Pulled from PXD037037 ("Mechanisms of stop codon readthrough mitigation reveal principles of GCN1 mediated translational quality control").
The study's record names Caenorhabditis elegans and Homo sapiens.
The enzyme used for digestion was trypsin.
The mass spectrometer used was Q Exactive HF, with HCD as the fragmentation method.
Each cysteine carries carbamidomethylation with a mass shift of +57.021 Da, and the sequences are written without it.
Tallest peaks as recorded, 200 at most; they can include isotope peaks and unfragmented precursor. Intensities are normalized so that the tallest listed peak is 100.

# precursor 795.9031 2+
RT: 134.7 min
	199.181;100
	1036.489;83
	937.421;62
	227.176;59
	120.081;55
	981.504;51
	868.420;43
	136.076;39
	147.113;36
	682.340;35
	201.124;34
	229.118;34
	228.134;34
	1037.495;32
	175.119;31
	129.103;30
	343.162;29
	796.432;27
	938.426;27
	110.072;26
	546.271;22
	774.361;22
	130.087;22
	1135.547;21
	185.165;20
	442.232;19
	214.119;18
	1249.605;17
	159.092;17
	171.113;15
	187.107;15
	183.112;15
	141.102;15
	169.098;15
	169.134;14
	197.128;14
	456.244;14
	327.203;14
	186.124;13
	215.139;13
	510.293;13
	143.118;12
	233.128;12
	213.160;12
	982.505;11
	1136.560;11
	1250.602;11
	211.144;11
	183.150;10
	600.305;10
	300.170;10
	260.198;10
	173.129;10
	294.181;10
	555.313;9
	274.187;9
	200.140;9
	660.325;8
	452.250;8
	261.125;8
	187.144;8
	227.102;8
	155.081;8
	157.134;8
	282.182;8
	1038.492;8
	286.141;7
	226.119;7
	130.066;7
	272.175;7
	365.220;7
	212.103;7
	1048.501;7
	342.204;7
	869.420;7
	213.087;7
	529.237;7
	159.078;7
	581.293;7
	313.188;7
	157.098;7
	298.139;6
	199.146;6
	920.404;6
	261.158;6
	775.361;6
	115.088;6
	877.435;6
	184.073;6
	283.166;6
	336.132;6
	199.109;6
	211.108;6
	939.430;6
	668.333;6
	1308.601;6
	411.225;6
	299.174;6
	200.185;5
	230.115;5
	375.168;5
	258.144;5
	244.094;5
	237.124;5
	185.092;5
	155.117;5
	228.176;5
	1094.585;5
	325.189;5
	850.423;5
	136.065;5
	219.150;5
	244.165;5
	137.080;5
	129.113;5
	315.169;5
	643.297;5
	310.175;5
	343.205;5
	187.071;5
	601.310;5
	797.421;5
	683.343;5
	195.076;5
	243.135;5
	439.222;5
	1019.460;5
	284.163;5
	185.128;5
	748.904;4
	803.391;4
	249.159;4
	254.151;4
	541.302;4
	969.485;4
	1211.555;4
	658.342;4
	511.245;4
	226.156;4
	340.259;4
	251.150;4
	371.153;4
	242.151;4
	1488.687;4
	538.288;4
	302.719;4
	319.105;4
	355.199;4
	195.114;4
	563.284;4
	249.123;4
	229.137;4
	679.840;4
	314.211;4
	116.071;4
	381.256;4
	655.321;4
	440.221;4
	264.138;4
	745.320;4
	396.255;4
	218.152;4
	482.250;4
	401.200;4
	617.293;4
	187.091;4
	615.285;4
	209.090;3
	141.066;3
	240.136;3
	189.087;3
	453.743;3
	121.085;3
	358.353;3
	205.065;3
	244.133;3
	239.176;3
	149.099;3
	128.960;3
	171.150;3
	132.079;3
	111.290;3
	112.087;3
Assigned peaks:
| m/z | ion |
|---|---|
| 112.09 | imm. R-NH3 |
| 129.11 | imm. R |
| 136.08 | imm. Y |
| 137.08 | imm. Y iso1 |
| 175.12 | y1 |
| 201.12 | a2 |
| 211.11 | b2-H2O |
| 229.12 | b2 |
| 313.19 | internal-NVV |
| 314.21 | a3 |
| 327.20 | internal-LNV |
| 342.20 | b3 |
| 343.16 | internal-DLN |
| 439.22 | b4-NH3 |
| 442.23 | internal-DLNV |
| 456.24 | b4 |
| 538.29 | b5-NH3 |
| 555.31 | b5 |
| 643.30 | y5-NH3 |
| 660.33 | y5 |
| 774.36 | y6 |
| 775.36 | y6 iso1 |
| 920.40 | y7-NH3 |
| 937.42 | y7 |
| 938.43 | y7 iso1 |
| 939.43 | y7 iso2 |
| 1019.46 | y8-NH3 |
| 1036.49 | y8 |
| 1037.50 | y8 iso1 |
| 1038.49 | y8 iso2 |
| 1135.55 | y9 |
| 1136.56 | y9 iso1 |
| 1249.61 | y10 |
| 1250.60 | y10 iso1 |
Best candidate: IDLNVVYNN[+0.9840]PICR
Match probability: 70%
Could also be: IDLNVVYN[+0.9840]NPICR, probability 10%
Too few site-determining ions to place the modification firmly.